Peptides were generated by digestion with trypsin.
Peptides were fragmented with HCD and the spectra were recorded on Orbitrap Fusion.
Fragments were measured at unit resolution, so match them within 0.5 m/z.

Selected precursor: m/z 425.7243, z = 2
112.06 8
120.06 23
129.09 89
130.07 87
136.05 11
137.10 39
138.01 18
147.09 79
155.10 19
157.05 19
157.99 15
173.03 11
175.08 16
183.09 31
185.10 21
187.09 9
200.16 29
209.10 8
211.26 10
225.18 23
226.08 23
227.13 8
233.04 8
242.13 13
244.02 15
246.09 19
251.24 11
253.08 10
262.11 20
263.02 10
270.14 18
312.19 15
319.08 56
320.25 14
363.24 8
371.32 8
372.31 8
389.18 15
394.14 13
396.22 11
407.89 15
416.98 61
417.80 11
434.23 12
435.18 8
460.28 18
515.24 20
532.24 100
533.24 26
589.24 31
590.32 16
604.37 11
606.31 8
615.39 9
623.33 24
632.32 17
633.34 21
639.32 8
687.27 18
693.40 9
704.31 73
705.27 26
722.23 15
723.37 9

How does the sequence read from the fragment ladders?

Neutral precursor mass: 849.434 Da, from m/z 425.7243 at charge 2+.

y ladder as read from the C-terminus, with water plus a proton (19.018) as the base:
y1 147.09: +128.07 = K/Q
y2 262.11: +115.02 = D
y3 319.08: +56.97 = G
y4 434.23: +115.15 = D
Last y -> MH+ (whole peptide): 416.21 = a gap of unknown composition

b-ion ladder, read starting at the N-terminus, from a single proton (1.007):
b2 270.14: +269.13 = a gap, perhaps L/I + R
b4 532.24: +262.10 = a gap, perhaps D + F, or D + M(+15.99), or M + M, or V + Y
b5 589.24: +57.00 = G
b6 704.31: +115.07 = D
Final b -> MH+ less water: 128.12 = K/Q

Given the precursor mass, the b ion at 270.14 and the y ion at 434.23 break bonds that are 147.08 apart: F

These singly charged ions give only part of the sequence: {269.13}FDGD(K/Q).

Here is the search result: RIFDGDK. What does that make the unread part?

RI accounts for the 269.13 gap (calc. 269.185).
Its calculated mass is 849.434 Da, and the precursor gives 849.434.

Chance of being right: 99%
Fragment assignments:
- b4, 532.24
- a1, 129.09
- y1, 147.09
- b6, 704.31
- precursor-H2O 2+, 416.98
- y3, 319.08
- b5, 589.24
- b4 13C, 533.24
- b6 13C, 705.27
- Imm-F, 120.06
- b4-NH3, 515.24
- y2, 262.11
- b2, 270.14
- b6-NH3, 687.27
- b5 13C, 590.32
- a3, 389.18
- a2, 242.13
- y4, 434.23
- b2-NH3, 253.08